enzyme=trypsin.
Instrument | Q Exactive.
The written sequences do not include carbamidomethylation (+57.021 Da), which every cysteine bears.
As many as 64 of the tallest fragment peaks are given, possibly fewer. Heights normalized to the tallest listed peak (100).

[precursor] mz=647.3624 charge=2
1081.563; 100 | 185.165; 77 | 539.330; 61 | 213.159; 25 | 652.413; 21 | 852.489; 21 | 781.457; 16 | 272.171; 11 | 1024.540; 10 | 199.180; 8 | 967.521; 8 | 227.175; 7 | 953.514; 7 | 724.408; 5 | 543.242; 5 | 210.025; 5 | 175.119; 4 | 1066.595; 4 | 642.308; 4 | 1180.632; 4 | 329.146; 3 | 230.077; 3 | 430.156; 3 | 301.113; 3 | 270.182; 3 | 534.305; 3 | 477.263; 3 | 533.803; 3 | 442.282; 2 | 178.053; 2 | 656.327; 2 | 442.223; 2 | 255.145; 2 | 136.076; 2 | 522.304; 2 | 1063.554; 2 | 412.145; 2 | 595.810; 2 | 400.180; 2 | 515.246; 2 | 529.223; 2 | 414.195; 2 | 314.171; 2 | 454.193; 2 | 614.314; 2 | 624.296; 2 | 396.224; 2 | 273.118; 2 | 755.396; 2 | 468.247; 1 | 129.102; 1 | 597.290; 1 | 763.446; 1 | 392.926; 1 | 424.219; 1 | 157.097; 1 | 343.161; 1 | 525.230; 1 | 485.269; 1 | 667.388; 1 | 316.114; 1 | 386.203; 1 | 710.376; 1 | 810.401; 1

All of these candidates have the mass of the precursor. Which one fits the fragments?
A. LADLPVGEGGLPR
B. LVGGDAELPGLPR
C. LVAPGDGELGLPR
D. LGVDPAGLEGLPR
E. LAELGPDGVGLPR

The answer is B. Match counts for b and y ions: 4 for A, 14 for B, 6 for C, 6 for D and 5 for E.

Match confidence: confident, 99%
Ions assigned:
1081.563 → y11
185.165 → a2
539.330 → y5
213.159 → b2
652.413 → y6
852.489 → y8
781.457 → y7
272.171 → y2
1024.540 → y10
967.521 → y9
175.119 → y1
642.308 → b7
1180.632 → y12
329.146 → int. VGGD
230.077 → int. GGD
301.113 → int. GGDA
270.182 → b3
255.145 → y2-NH3
522.304 → y5-NH3
1063.554 → y11-H2O
314.171 → int. AEL
614.314 → a7
624.296 → b7-H2O
755.396 → b8
129.102 → int. VG-CO
763.446 → y7-H2O
424.219 → b5-H2O
157.097 → int. VG
316.114 → int. DAE
Likely interfering peptide: LLLTQGHLLER (2+, m/z 646.89): b2 227.175, y5 667.388, y6 724.408, y8 953.514, y9 1066.595